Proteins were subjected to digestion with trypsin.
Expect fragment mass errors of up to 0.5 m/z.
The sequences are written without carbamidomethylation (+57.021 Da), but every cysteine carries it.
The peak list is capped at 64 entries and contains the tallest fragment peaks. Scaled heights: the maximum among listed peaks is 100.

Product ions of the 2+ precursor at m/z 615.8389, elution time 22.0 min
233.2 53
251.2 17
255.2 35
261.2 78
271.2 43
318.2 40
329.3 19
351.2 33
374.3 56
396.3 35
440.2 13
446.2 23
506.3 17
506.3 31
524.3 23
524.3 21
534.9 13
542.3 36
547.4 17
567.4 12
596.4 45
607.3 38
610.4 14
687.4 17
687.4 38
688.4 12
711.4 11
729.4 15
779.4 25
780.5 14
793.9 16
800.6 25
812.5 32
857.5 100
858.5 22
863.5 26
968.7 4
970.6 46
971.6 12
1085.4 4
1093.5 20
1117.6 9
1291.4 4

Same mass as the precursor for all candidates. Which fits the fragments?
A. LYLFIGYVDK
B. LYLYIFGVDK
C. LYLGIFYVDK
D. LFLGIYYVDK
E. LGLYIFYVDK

Select D (LFLGIYYVDK). Number of matched b and y ions: 2 for A, 1 for B, 2 for C, 8 for D and 2 for E.

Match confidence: 99%
Assigned peaks: 233.2 [a2] | 261.2 [b2] | 374.3 [b3] | 506.3 [y4-18] | 524.3 [y4] | 607.3 [parent-18^2] | 687.4 [y5] | 688.4 [y5 isotope] | 800.6 [y6] | 857.5 [y7] | 858.5 [y7 isotope] | 970.6 [y8] | 971.6 [y8 isotope] | 1117.6 [y9]